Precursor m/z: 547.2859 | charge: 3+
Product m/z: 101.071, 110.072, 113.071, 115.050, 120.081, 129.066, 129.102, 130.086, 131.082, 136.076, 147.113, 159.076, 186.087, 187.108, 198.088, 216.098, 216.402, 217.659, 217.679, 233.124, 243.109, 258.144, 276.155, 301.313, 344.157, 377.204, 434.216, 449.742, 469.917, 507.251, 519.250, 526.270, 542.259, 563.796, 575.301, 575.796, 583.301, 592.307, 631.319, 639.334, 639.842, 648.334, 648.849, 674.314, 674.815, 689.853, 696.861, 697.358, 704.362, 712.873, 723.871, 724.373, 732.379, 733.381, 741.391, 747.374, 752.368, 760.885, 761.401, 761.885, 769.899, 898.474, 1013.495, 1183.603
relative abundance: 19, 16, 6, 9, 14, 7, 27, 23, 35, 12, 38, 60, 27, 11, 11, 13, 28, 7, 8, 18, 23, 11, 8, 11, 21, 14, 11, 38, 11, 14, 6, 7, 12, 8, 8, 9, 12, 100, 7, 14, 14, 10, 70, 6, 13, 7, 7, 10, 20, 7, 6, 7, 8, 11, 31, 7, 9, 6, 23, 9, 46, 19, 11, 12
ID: TGGQLGLDHLRDTEK
Match probability: 0.99
Next best: none
Modified residues: none
Chemical formula: C68H114N22O25
Theoretical neutral mass: 1638.8325 Da
Matched intensity: 71%
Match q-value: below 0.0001
Source protein: Rab3 GTPase-activating protein catalytic subunit (Rab3gap1, Q80UJ7)
Residues: 552-566
Taxon: Mus musculus
Precursor neutral mass: 1638.836 Da
Residues the ladder does not order: H9-L10, R11-D12
Annotation: [(147.113, "y1 +K"), (276.155, "y2 +E"), (377.204, "y3 +T"), (648.334, "y5 +RD"), (898.474, "y7 +HL"), (449.742, "y7²⁺"), (1013.495, "y8 +D"), (507.251, "y8²⁺"), (563.796, "y9²⁺ +L"), (1183.603, "y10 +G"), (592.307, "y10²⁺"), (648.849, "y11²⁺ +L"), (712.873, "y12²⁺ +Q"), (741.391, "y13²⁺ +G"), (769.899, "y14²⁺ +G"), (159.076, "b2 +TG"), (216.098, "b3 +G"), (344.157, "b4 +Q"), (747.374, "b14²⁺"), (129.102, "y1-H2O"), (130.086, "y1-NH3"), (258.144, "y2-H2O"), (583.301, "y10-H2O²⁺"), (639.842, "y11-H2O²⁺"), (704.362, "y12-NH3²⁺"), (732.379, "y13-H2O²⁺"), (198.088, "b3-H2O"), (131.082, "a2"), (115.050, "int GG"), (186.087, "int GQ"), (243.109, "int GGQ"), (101.071, "imm(Q)"), (110.072, "imm(H)")]

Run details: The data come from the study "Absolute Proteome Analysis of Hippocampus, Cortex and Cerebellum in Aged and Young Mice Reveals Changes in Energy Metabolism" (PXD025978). Species sampled: Mus musculus. Sample conditions: strain: C57BL/10J; extract: SDS lysate, MED FASP LysC and trypsin digest. Enzyme used for proteolysis: trypsin. How were the spectra acquired? On Q Exactive HF, using HCD.